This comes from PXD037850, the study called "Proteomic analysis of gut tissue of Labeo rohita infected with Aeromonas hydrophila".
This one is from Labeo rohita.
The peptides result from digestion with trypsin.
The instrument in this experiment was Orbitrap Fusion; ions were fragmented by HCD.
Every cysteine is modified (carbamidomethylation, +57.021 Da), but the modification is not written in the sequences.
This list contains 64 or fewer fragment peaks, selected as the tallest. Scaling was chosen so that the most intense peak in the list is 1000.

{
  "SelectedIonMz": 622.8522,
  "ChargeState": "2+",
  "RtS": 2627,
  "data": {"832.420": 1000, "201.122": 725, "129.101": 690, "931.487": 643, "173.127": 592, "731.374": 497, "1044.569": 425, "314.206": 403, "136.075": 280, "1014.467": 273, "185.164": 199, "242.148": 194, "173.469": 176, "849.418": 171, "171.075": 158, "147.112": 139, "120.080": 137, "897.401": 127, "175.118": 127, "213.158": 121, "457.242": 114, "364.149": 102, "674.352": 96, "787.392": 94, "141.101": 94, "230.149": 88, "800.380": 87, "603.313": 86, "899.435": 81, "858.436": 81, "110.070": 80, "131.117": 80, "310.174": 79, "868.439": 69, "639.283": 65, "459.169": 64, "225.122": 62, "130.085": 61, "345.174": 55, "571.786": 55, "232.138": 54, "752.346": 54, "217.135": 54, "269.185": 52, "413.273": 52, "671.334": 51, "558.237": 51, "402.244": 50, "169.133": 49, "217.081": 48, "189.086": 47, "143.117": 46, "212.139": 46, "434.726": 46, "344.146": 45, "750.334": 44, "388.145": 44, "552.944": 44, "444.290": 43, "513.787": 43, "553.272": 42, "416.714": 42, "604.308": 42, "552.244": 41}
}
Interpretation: TVIVTGANSGIGR
Estimated probability: 0.99
Alternatives: none close
Mods: none
Formula: C52H93N17O18
Calculated monoisotopic mass: 1243.6884 Da
Error: +1.1 ppm
Bond coverage: 9 of 12
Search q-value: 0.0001
Protein match: Retinol dehydrogenase 14 (H4Q32_014525, A0ABQ8LM95)
Position in protein: 43-55
Order not shown by the fragments: T1-V2, N8-S9, G10-I11
Peak identities:
- 173.127: a2
- 175.118: y1
- 185.164: VI-CO internal
- 201.122: b2
- 213.158: VI internal
- 232.138: y2
- 314.206: b3
- 402.244: y4
- 413.273: b4
- 416.714: y9(2+)
- 457.242: y10-H2O(2+)
- 513.787: y11-H2O(2+)
- 603.313: y6
- 674.352: y7
- 731.374: y8
- 832.420: y9
- 931.487: y10
- 1044.569: y11